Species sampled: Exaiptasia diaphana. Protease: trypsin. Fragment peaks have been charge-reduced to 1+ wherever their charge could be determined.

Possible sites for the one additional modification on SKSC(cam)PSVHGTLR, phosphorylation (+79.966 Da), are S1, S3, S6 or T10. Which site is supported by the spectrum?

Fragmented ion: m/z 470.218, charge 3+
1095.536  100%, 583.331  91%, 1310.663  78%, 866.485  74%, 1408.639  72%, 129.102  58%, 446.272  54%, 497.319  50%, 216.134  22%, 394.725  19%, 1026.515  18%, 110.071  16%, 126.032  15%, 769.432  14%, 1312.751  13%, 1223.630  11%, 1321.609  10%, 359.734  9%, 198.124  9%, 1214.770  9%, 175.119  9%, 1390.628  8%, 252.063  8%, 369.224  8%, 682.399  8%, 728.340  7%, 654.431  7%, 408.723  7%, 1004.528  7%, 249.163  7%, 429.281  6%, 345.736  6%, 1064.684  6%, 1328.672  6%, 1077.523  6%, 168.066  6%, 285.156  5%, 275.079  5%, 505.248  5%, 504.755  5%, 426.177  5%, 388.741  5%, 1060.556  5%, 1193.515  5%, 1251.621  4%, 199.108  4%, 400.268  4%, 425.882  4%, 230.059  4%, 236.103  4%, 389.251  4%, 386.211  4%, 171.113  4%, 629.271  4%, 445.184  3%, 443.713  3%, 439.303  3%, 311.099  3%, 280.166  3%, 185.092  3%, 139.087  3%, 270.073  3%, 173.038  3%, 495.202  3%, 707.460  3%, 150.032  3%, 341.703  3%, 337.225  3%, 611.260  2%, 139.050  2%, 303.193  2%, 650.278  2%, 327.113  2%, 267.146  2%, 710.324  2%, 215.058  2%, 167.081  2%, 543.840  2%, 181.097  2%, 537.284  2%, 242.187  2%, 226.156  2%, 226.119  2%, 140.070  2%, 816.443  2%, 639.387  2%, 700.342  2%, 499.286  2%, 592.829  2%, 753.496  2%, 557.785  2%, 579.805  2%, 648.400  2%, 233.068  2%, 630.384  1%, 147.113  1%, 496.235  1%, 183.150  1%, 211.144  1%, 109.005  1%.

The modification must be on S3, not on S1, to fit b2+ at 216.134, y10+ at 1193.515 and y11+ at 1321.609. S3 accounts for y7+ at 769.432, y8+ at 866.485 and y9+ at 1026.515, which S6 cannot do. Placement on S3 fits y4+ at 446.272, y5+ at 583.331 and y8+ at 866.485; placement on T10 does not. It sits on S3: SKS(ph)C(cam)PSVHGTLR.

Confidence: confident
Ion assignments: {"110.071": "imm(H)", "167.081": "int. PS-H2O", "175.119": "y1+", "185.092": "int. PS", "198.124": "b2-H2O+", "199.108": "b2-NH3+", "216.134": "b2+", "285.156": "b3-H3PO4+", "341.703": "y6++", "389.251": "y3+", "445.184": "b4-H3PO4+", "446.272": "y4+", "504.755": "y9-H2O++", "505.248": "y9-NH3++", "583.331": "y5+", "629.271": "b6-H3PO4+", "682.399": "y6+", "728.340": "b7-H3PO4+", "769.432": "y7+", "866.485": "y8+", "1026.515": "y9+", "1095.536": "y10-H3PO4+", "1193.515": "y10+", "1223.630": "y11-H3PO4+", "1321.609": "y11+", "1408.639": "parent+"}